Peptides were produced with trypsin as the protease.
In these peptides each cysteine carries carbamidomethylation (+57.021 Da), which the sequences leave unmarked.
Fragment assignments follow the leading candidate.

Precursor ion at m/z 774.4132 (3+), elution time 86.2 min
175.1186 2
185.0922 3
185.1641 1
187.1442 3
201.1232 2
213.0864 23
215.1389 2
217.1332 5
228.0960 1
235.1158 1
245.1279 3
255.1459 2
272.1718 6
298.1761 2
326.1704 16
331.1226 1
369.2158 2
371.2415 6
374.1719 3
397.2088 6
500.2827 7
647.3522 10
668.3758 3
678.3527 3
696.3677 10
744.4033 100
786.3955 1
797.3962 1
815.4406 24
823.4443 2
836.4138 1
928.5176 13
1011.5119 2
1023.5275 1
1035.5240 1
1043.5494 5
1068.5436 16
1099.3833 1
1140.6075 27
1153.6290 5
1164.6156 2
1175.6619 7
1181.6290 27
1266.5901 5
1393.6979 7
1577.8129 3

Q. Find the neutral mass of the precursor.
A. Using (m/z − 1.00728) × 3, the mass is 2320.218 Da.

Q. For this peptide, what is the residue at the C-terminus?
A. R (arginine).

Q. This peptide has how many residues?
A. 22 residues long.

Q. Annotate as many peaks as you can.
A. y1 +R = 175.1186, y2 +P = 272.1718, y3 +V = 371.2415, y4 +E = 500.2827, y5 +F = 647.3522, y6 +P = 744.4033, y7 +A = 815.4406, y8 +L = 928.5176, y9 +D = 1043.5494, y10 +P = 1140.6075, b7 = 696.3677, b8++ +P = 397.2088, b10 +FA = 1011.5119, b11 +G = 1068.5436, b12 +L = 1181.6290, b14 +PD = 1393.6979, b16 +LA = 1577.8129, y2-NH3 = 255.1459, b3-H2O = 228.0960, b7-H2O = 678.3527, a7 = 668.3758, a12 = 1153.6290, PD-CO internal = 185.0922, LT-CO internal = 187.1442, SL internal = 201.1232, PD internal = 213.0864, LT internal = 215.1389, PF-CO internal = 217.1332, PF internal = 245.1279, LPD internal = 326.1704, PFE internal = 374.1719

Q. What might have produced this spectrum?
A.
1) GTSLTVHPFAGLPDLAPFEVPR [confident]

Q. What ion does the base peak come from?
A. The annotation at m/z 744.4033 is y6, which stands for the last 6 residues (PFEVPR), charge 1+.